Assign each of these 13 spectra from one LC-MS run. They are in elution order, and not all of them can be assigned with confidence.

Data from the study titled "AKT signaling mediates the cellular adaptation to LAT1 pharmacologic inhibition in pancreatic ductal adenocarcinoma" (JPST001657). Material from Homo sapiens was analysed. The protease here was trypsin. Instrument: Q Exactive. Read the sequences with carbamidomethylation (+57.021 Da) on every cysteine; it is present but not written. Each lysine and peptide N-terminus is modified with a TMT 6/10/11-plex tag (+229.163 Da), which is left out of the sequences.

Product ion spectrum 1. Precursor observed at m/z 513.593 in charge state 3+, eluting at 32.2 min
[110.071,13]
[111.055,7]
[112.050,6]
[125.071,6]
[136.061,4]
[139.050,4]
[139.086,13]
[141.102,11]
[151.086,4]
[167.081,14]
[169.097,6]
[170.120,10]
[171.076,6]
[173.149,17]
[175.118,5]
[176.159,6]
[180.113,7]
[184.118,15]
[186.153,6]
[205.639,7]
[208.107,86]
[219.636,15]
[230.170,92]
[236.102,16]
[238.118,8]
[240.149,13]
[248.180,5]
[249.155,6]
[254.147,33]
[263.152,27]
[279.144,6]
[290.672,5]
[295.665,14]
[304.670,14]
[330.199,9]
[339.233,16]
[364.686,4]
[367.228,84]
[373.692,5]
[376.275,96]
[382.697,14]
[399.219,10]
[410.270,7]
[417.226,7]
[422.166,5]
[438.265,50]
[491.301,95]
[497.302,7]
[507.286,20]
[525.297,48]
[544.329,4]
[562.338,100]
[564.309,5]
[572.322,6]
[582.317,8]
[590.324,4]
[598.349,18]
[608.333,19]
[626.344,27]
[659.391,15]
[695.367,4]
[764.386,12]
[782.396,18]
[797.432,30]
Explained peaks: y1 at 376.28, y2 at 491.30, y3 at 562.34, y4 at 659.39, y4++ at 330.20, b1 at 367.23, b1++ at 184.12, b2 at 438.27, b2++ at 219.64, b3 at 525.30, b3++ at 263.15, b4 at 626.34, y3-H2O at 544.33, b3-H2O at 507.29, b3-H2O++ at 254.15, b4-H2O at 608.33, b4-H2O++ at 304.67, b5-H2O at 695.37, b6-H3PO4 at 782.40, a1 at 339.23, a2 at 410.27, a3 at 497.30, a4 at 598.35, internal PA-CO at 141.10, internal PA at 169.10, imm H at 110.07, intact tag at 230.17
Putative IDs: {"HASTSS(+79.97)PADK": "65%", "HASTS(+79.97)SPADK": "25%", "HAST(+79.97)SSPADK": "5%"}
Source protein: E3 ubiquitin-protein ligase UBR4 (UBR4, Q5T4S7)
Location: 1758-1767
Species: Homo sapiens
Measured neutral mass: 1537.757 Da

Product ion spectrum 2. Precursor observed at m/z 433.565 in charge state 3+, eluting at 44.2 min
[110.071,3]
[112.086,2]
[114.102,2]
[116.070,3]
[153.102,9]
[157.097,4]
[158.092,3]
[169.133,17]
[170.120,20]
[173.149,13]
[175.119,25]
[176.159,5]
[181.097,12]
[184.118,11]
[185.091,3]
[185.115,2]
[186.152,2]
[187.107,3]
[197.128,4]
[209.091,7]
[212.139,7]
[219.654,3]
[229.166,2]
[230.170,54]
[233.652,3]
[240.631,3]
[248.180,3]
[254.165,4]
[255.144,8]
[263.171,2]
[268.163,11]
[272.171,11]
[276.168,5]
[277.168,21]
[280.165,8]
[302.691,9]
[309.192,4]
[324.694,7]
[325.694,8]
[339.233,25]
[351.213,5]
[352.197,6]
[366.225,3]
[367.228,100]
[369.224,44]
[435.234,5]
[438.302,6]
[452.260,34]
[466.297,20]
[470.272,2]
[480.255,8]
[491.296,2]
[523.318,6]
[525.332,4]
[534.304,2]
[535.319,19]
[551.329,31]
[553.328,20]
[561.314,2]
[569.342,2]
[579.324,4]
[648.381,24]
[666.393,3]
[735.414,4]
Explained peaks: y1 at 175.12, y2 at 272.17, y3 at 369.22, y3++ at 185.12, b1 at 367.23, b1++ at 184.12, b2 at 466.30, b2++ at 233.65, b3 at 553.33, b3++ at 277.17, b4++ at 325.69, y1-NH3 at 158.09, y2-NH3 at 255.14, y3-H2O at 351.21, y3-NH3 at 352.20, y4-H3PO4 at 452.26, y5-H3PO4 at 551.33, y5-H3PO4++ at 276.17, y6-H3PO4 at 648.38, y6-H3PO4++ at 324.69, y7-H3PO4 at 735.41, b3-H2O at 535.32, b3-H2O++ at 268.16, b5-H2O++ at 366.23, a1 at 339.23, a2 at 438.30, a3 at 525.33, internal SP-CO at 157.10, internal PV-CO at 169.13, internal SP at 185.09, internal VS at 187.11, internal PV at 197.13, imm H at 110.07, imm R-NH3 at 112.09, intact tag at 230.17
Putative IDs: {"HVSPVT(+79.97)PPR": "99%"}
Chemical formula: C52[13C]4H93N15[15N]O17P
Backbone bonds with an ion: 7 of 8
Source protein: Disintegrin and metalloproteinase domain-containing protein 9 (ADAM9, Q13443)
Location: 756-764
Species: Homo sapiens
Measured neutral mass: 1297.673 Da
Order not shown by the fragments: V5-T6

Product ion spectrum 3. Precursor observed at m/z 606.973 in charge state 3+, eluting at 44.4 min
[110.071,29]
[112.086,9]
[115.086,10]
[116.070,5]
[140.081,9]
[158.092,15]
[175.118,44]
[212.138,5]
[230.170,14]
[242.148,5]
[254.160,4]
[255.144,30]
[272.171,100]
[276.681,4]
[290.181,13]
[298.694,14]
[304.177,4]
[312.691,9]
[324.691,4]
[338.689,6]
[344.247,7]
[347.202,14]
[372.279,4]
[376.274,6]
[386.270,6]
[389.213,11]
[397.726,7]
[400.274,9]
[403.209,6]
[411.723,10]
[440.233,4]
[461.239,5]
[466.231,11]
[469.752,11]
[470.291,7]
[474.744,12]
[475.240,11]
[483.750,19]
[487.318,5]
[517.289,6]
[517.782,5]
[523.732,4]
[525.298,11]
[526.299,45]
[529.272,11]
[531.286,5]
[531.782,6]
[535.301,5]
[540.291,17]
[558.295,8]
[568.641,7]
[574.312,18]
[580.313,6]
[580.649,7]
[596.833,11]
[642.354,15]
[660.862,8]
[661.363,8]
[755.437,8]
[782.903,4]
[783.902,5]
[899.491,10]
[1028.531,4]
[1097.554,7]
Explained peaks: y1 at 175.12, y2 at 272.17, y4 at 529.27, y5 at 642.35, y6 at 755.44, y8 at 899.49, y9 at 1028.53, b1 at 386.27, b2 at 487.32, b3++ at 312.69, y1-NH3 at 158.09, y2-H2O at 254.16, y2-NH3 at 255.14, y10-H3PO4 at 1097.55, b2-NH3 at 470.29, b3-NH3++ at 304.18, b4-H3PO4++ at 347.20, b5-H3PO4++ at 411.72, b6-H3PO4++ at 440.23, b7-H3PO4++ at 483.75, b7-H2O++ at 523.73, b8-H3PO4++ at 540.29, b9-H3PO4++ at 596.83, b10-H3PO4++ at 660.86, p-H3PO4+++ at 574.31, internal LQ at 242.15, imm H at 110.07, imm R-NH3 at 112.09, intact tag at 230.17, b10-H3PO4++ isotope at 661.36
Putative IDs: {"RTHS(+79.97)EGSLLQEPR": "99%"}
Chemical formula: C70[13C]4H125N23[15N]O27P
Backbone bonds with an ion: 10 of 12
Source protein: Regulator of G-protein signaling 3 (RGS3, P49796)
Location: 940-952
Species: Homo sapiens
Measured neutral mass: 1817.897 Da
Order not shown by the fragments: G6-S7, Q10-E11

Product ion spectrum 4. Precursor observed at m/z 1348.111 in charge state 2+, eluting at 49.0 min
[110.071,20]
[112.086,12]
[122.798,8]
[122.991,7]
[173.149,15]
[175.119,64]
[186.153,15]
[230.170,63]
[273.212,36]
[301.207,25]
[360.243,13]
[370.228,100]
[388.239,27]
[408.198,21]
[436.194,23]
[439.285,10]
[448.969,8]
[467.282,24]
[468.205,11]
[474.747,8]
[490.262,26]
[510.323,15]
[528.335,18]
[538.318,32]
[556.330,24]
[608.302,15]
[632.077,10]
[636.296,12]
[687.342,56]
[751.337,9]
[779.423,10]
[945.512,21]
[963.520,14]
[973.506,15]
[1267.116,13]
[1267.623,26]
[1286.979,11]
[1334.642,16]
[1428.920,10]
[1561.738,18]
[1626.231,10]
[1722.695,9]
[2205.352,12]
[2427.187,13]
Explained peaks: y1 at 175.12, y4 at 490.26, y6 at 751.34, b1 at 301.21, b2 at 468.21, b4 at 636.30, y6-CH4SO at 687.34, y13-CH4SO at 1334.64, b2-H3PO4 at 370.23, b3-H3PO4 at 467.28, b4-H3PO4 at 538.32, b7-H3PO4 at 779.42, b9-H3PO4 at 973.51, a1 at 273.21, a4 at 608.30, internal PGSGH at 436.19, imm H at 110.07, imm R-NH3 at 112.09, intact tag at 230.17
Putative IDs: {"AS(+79.97)PAPGSGHPEGPGAHLDM(+15.99)NSLDR": "90%"}
Chemical formula: C106[13C]4H173N33[15N]O41PS
Backbone bonds with an ion: 6 of 23
Source protein: Mitochondrial import receptor subunit TOM70 (TOMM70, O94826)
Location: 90-113
Species: Homo sapiens
Measured neutral mass: 2694.207 Da
Order not shown by the fragments: P3-A4, P5-D18, M19-N20, S21-D23

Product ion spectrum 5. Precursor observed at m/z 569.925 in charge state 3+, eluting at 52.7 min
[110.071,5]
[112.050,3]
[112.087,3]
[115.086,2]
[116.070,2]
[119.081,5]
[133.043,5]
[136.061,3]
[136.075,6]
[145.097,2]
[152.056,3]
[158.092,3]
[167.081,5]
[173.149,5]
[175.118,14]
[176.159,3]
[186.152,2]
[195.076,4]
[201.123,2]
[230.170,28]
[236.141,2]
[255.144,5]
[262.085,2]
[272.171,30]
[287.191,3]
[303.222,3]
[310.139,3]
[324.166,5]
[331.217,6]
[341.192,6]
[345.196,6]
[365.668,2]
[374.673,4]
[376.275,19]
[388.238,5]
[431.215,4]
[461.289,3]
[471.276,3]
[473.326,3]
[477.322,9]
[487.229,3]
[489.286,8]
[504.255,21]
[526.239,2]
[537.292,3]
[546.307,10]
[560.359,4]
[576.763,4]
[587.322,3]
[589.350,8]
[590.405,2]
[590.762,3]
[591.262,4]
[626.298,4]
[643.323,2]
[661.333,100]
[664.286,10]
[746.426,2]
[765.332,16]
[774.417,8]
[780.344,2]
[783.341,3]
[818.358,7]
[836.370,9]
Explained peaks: y1 at 175.12, y2 at 272.17, b1 at 331.22, b2 at 388.24, b3 at 489.29, b4 at 546.31, b5 at 661.33, b6 at 774.42, y1-NH3 at 158.09, y2-NH3 at 255.14, y3-H3PO4 at 341.19, y4-H3PO4 at 504.26, y5-H3PO4 at 664.29, y6-H3PO4 at 765.33, y7-H3PO4 at 836.37, b3-H2O at 471.28, b5-H2O at 643.32, a1 at 303.22, a3 at 461.29, a6 at 746.43, internal TC at 262.09, imm R-NH3 at 112.09, imm C(cam) at 133.04, imm Y at 136.08, intact tag at 230.17
Putative IDs: {"TGTGDIATCYS(+79.97)PR": "99%"}
Chemical formula: C65[13C]4H112N18[15N]O27PS
Backbone bonds with an ion: 8 of 12
Source protein: Rho guanine nucleotide exchange factor 12 (ARHGEF12, Q9NZN5)
Location: 1317-1329
Species: Homo sapiens
Measured neutral mass: 1706.753 Da
Order not shown by the fragments: A7-S11

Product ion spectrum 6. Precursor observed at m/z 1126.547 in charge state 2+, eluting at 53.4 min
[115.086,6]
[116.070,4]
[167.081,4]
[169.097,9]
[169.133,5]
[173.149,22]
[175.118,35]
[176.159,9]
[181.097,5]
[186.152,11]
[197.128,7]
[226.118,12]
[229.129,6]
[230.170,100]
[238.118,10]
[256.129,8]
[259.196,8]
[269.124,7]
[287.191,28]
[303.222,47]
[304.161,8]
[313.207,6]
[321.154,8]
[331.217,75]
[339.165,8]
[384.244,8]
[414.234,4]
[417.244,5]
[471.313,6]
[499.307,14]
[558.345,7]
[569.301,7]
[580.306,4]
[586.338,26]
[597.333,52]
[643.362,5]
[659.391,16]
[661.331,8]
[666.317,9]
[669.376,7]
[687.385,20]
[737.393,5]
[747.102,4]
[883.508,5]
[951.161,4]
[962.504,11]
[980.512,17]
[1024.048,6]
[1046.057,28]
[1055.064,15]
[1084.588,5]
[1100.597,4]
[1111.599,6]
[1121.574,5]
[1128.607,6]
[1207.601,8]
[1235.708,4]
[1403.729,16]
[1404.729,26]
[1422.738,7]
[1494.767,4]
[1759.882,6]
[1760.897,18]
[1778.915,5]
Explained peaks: y1 at 175.12, y2 at 304.16, y3 at 417.24, y5 at 661.33, b1 at 331.22, b3 at 499.31, b4 at 586.34, b5 at 687.39, b7 at 883.51, b10 at 1128.61, y5-CH4SO at 597.33, b5-H2O at 669.38, a1 at 303.22, a3 at 471.31, a4 at 558.35, a5 at 659.39, internal PAS-H2O at 238.12, internal PAS at 256.13, intact tag at 230.17
Putative IDs: {"TPASTPVSGTPQAS(+79.97)PM(+15.99)IER": "95%"}
Chemical formula: C89[13C]4H156N24[15N]O35PS
Backbone bonds with an ion: 10 of 18
Source protein: BAR/IMD domain-containing adapter protein 2-like 1 (BAIAP2L1, Q9UHR4)
Location: 248-266
Species: Homo sapiens
Measured neutral mass: 2251.079 Da
Order not shown by the fragments: P2-A3, P6-V7, S8-T10, P11-S14, P15-M16

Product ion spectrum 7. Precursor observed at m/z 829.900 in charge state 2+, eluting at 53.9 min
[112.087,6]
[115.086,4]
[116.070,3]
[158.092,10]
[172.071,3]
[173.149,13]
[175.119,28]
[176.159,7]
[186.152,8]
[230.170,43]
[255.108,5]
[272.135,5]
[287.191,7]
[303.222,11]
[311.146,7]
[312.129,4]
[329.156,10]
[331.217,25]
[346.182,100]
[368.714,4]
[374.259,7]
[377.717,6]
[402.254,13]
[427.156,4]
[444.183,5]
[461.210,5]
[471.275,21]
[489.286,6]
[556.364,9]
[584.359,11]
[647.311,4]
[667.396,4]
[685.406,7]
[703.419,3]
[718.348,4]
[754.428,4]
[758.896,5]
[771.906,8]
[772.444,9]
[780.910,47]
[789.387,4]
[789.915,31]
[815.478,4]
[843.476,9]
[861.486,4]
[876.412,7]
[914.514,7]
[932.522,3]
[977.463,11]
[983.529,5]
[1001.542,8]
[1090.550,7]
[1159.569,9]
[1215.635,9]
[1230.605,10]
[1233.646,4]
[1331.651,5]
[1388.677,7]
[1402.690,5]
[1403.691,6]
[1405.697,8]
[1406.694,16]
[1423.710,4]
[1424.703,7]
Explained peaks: y1 at 175.12, y3 at 346.18, y4 at 461.21, y6 at 647.31, y7 at 718.35, y8 at 789.39, y9 at 876.41, y10 at 977.46, y11 at 1090.55, b1 at 331.22, b2 at 402.25, y1-NH3 at 158.09, y2-NH3 at 272.14, y3-NH3 at 329.16, y4-NH3 at 444.18, y12-H3PO4 at 1159.57, y13-H3PO4 at 1230.61, b3-H3PO4 at 471.28, b4-H3PO4 at 584.36, b5-H3PO4 at 685.41, b6-H3PO4 at 772.44, b7-H3PO4 at 843.48, b8-H3PO4 at 914.51, b9-H3PO4 at 1001.54, b11-H3PO4 at 1215.64, a1 at 303.22, a2 at 374.26, p-H3PO4++ at 780.91, internal GN at 172.07, imm R-NH3 at 112.09, intact tag at 230.17
Putative IDs: {"TAS(+79.97)LTSAASVDGNR": "98%"}
Chemical formula: C61[13C]4H113N19[15N]O28P
Backbone bonds with an ion: 11 of 13
Source protein: Protein NDRG2 (NDRG2, Q9UN36)
Location: 330-343
Species: Homo sapiens
Measured neutral mass: 1657.785 Da
Order not shown by the fragments: S9-V10, G12-N13

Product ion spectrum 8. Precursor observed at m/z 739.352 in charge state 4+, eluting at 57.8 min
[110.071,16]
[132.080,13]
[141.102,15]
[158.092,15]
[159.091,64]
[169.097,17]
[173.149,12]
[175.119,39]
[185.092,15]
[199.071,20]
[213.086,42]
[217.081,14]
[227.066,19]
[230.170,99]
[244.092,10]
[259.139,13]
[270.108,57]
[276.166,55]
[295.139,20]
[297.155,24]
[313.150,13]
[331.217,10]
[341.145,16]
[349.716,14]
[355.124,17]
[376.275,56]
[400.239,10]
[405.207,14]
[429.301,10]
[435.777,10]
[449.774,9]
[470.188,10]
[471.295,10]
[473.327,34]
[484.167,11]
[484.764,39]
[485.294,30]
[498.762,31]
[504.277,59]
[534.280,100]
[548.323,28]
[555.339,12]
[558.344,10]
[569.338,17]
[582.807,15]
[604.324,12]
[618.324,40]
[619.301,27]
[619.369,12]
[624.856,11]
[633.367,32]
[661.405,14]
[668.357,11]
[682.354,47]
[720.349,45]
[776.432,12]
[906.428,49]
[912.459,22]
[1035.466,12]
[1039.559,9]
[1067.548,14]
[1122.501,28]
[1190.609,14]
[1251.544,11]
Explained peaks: y1 at 175.12, y2 at 276.17, y3 at 405.21, y4 at 504.28, y5 at 619.30, y6 at 720.35, y7 at 906.43, y8 at 1035.47, y9 at 1122.50, y10 at 1251.54, b6++ at 498.76, b7 at 1067.55, b7++ at 534.28, b8++ at 582.81, b9++ at 618.32, b10++ at 682.35, y1-NH3 at 158.09, y2-NH3 at 259.14, b4-H3PO4++ at 349.72, b5-H3PO4++ at 400.24, b6-H3PO4++ at 449.77, b7-H3PO4++ at 485.29, b9-H3PO4++ at 569.34, b10-H3PO4++ at 633.37, a7 at 1039.56, internal AP-CO at 141.10, internal AP at 169.10, internal PD-CO at 185.09, internal ES-H2O at 199.07, internal PD at 213.09, internal ES at 217.08, internal DGA at 244.09, internal PDG at 270.11, internal PAQ at 297.16, internal QPD at 341.15, internal PDGAE at 470.19, imm W at 159.09, intact tag at 230.17
Putative IDs: {"RRSS(+79.97)TVAPAQPDGAESEWTDVETR": "55%", "RRS(+79.97)STVAPAQPDGAESEWTDVETR": "40%"}
Source protein: Kinesin-like protein KIF23 (KIF23, Q02241)
Location: 909-932
Species: Homo sapiens
Measured neutral mass: 2953.379 Da

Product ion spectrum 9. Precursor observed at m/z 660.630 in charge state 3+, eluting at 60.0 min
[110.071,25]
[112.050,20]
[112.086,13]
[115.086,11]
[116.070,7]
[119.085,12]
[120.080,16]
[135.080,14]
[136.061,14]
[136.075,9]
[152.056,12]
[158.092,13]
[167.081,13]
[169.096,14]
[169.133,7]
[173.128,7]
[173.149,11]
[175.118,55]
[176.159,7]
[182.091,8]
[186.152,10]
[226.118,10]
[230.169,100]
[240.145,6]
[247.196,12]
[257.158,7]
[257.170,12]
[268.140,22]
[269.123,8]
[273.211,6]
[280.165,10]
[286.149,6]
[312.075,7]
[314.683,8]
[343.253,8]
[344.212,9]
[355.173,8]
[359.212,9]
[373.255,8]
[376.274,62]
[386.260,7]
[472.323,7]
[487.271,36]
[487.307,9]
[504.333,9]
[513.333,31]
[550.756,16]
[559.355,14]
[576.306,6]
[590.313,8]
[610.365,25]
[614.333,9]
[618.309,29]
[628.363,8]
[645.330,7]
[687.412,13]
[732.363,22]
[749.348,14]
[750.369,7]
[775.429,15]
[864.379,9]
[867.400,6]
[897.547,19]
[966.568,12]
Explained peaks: y1 at 175.12, y6 at 576.31, y8 at 750.37, b1 at 359.21, b2 at 487.27, b3 at 618.31, b4 at 749.35, y1-NH3 at 158.09, y7-H2O at 645.33, y8-H2O at 732.36, a3 at 590.31, imm R-NH3 at 112.09, intact tag at 230.17
Putative IDs: {"EQMMNS(+79.97)SISSGSGSLR": "35%", "EQMMNSS(+79.97)ISSGSGSLR": "25%", "EQMMNSSISS(+79.97)GSGSLR": "25%", "EQMMNSSIS(+79.97)SGSGSLR": "5%"}
Source protein: Disks large homolog 1 (DLG1, Q12959)
Location: 562-577
Species: Homo sapiens
Measured neutral mass: 1978.868 Da

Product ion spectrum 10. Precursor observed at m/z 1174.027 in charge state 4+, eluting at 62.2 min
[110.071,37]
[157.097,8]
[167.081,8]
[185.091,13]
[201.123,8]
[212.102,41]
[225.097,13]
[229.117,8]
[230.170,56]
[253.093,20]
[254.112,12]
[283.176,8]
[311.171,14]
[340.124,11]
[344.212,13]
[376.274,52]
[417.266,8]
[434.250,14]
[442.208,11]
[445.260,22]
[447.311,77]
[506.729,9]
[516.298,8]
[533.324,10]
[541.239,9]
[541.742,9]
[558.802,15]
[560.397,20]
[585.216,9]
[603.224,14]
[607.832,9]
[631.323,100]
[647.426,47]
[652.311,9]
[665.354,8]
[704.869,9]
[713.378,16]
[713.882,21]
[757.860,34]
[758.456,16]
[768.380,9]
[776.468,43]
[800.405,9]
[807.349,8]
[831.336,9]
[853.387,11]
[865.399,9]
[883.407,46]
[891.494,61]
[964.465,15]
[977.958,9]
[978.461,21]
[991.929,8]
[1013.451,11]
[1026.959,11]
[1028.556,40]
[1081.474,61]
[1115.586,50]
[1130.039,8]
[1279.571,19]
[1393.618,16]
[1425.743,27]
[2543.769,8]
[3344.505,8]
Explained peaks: y1 at 376.27, y2 at 447.31, y3 at 560.40, y4 at 647.43, y5 at 776.47, y6 at 891.49, y7 at 1028.56, y8 at 1115.59, y9++ at 607.83, y11 at 1425.74, y11++ at 713.38, b1 at 344.21, b2 at 445.26, b3 at 516.30, b4 at 631.32, b5 at 768.38, b6 at 883.41, b6++ at 442.21, b7++ at 506.73, b24++ at 1393.62, y5-H2O at 758.46, y11-NH3++ at 704.87, b6-H2O at 865.40, b8-H3PO4 at 1081.47, b8-H3PO4++ at 541.24, b12-NH3++ at 807.35, b16-NH3++ at 991.93, b17-H2O++ at 1026.96, a2 at 417.27, internal PS-CO at 157.10, internal PS-H2O at 167.08, internal PS at 185.09, internal IS at 201.12, internal PN at 212.10, internal SH at 225.10, internal DI at 229.12, internal DH at 253.09, internal PNV at 311.17, internal SHD at 340.12, internal PSSESD at 603.22, imm H at 110.07, intact tag at 230.17, b8-H3PO4++ isotope at 541.74, y11++ isotope at 713.88
Putative IDs: {"NTADHDES(+79.97)PPRTPTGNAPSSESDIDISS(+79.97)PNVSHDESIAK": "40%", "NTADHDES(+79.97)PPRT(+79.97)PTGNAPSSESDIDISSPNVSHDESIAK": "30%", "NTADHDES(+79.97)PPRTPT(+79.97)GNAPSSESDIDISSPNVSHDESIAK": "10%", "another sequence or form": "20%"}
Measured neutral mass: 4692.079 Da

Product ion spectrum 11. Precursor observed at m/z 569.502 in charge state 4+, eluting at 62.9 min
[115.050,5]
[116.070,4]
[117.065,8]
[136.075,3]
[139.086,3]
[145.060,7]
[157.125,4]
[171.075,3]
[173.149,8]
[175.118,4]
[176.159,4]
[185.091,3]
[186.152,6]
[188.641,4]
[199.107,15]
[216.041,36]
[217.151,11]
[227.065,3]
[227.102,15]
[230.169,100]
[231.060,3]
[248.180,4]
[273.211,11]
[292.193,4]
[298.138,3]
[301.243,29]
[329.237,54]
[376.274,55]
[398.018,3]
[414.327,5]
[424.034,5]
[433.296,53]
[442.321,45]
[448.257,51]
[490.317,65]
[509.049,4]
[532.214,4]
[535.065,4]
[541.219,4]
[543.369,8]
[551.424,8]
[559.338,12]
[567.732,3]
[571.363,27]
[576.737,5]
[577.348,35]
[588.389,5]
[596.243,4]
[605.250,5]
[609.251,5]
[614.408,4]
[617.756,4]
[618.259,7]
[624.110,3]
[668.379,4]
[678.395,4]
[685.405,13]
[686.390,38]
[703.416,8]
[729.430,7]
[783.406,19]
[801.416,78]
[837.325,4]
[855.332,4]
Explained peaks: y1 at 376.27, y1++ at 188.64, y2 at 490.32, y8++ at 617.76, b1 at 329.24, b2 at 442.32, a1 at 301.24, a2 at 414.33, imm Y at 136.08, intact tag at 230.17
Putative IDs: {"VLPDYS(+79.97)GWSCS(+79.97)SGNK": "20%", "VLPDYS(+79.97)GWSCSS(+79.97)GNK": "15%", "VLPDY(+79.97)SGWSCSS(+79.97)GNK": "15%", "VLPDY(+79.97)SGWSCS(+79.97)SGNK": "10%", "another sequence or form": "40%"}
Measured neutral mass: 2273.979 Da

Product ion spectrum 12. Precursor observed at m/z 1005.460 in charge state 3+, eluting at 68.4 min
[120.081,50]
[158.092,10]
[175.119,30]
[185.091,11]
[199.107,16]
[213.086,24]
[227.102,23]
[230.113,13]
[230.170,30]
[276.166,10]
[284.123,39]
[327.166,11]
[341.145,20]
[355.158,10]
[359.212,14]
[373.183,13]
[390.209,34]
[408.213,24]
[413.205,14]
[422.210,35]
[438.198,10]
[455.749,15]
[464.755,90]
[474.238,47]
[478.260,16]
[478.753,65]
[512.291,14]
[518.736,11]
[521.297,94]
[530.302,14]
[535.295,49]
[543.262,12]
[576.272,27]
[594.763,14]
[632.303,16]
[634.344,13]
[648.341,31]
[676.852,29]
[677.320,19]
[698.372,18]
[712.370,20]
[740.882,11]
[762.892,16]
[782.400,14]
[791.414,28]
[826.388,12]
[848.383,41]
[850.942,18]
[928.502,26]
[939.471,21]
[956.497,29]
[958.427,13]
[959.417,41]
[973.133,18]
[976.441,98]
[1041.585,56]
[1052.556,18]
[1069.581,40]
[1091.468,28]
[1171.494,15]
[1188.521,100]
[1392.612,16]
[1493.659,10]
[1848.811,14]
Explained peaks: y1 at 175.12, y2 at 276.17, y3 at 390.21, y5 at 576.27, y6 at 677.32, y8 at 848.38, y9 at 976.44, y10 at 1091.47, y11 at 1188.52, y11++ at 594.76, y13 at 1392.61, y14 at 1493.66, b1 at 359.21, b2 at 474.24, y1-NH3 at 158.09, y3-NH3 at 373.18, y9-H2O at 958.43, y9-NH3 at 959.42, y11-NH3 at 1171.49, b3-H2O at 543.26, b6-H3PO4++ at 422.21, b7-H3PO4 at 956.50, b7-H3PO4++ at 478.75, b7-H2O++ at 518.74, b8-H3PO4 at 1069.58, b8-H3PO4++ at 535.30, b10-H3PO4++ at 648.34, b11-H3PO4++ at 676.85, b12-H3PO4++ at 712.37, b13-H3PO4++ at 762.89, internal PD-CO at 185.09, internal PE-CO at 199.11, internal PD at 213.09, internal PE at 227.10, internal GAT at 230.11, internal PEG at 284.12, internal PDQ at 341.15, internal PEGA at 355.16, imm F at 120.08, intact tag at 230.17
Putative IDs: {"EDSRGS(+79.97)LIPEGATGFPDQGNTGENTR": "65%", "EDS(+79.97)RGSLIPEGATGFPDQGNTGENTR": "30%"}
Source protein: Dedicator of cytokinesis protein 11 (DOCK11, Q5JSL3)
Location: 1235-1260
Species: Homo sapiens
Measured neutral mass: 3013.358 Da

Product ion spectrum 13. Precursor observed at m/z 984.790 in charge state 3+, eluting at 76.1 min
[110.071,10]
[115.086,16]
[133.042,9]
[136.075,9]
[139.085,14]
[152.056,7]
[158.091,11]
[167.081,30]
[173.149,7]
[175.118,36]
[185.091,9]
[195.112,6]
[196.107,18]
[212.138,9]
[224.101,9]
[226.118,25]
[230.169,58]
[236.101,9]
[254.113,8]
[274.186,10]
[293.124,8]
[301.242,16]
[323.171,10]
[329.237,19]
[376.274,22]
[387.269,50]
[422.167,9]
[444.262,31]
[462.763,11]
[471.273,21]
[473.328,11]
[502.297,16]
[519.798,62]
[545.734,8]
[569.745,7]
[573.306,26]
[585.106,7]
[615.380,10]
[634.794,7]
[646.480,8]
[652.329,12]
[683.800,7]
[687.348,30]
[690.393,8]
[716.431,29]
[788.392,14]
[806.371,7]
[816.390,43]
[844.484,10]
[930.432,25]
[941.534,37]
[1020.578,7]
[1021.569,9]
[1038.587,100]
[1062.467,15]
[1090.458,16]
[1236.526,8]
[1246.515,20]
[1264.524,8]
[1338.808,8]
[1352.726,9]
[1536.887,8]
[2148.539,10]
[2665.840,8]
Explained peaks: y1 at 175.12, y2 at 274.19, y3 at 387.27, y4 at 502.30, y5 at 615.38, y6 at 716.43, y7 at 844.48, y8 at 941.53, y8++ at 471.27, y9 at 1038.59, y9++ at 519.80, b1 at 329.24, b2 at 444.26, b3 at 573.31, b4 at 687.35, b5 at 816.39, b6 at 930.43, b7 at 1090.46, b9 at 1264.52, y1-NH3 at 158.09, y8-NH3++ at 462.76, y9-H2O at 1020.58, y9-NH3 at 1021.57, b9-H2O at 1246.52, a1 at 301.24, a5 at 788.39, a7 at 1062.47, a9 at 1236.53, internal PS-H2O at 167.08, internal PS at 185.09, internal PP at 195.11, internal PQ at 226.12, internal PPQ at 323.17, internal PPQTLD at 652.33, imm C(cam) at 133.04, intact tag at 230.17
Putative IDs: {"VDENENCSSLGS(+79.97)PSEPPQTLDLVR": "80%", "VDENENCSSLGSPS(+79.97)EPPQTLDLVR": "20%"}
Source protein: Regulation of nuclear pre-mRNA domain-containing protein 1A (RPRD1A, Q96P16)
Location: 145-168
Species: Homo sapiens
Measured neutral mass: 2951.348 Da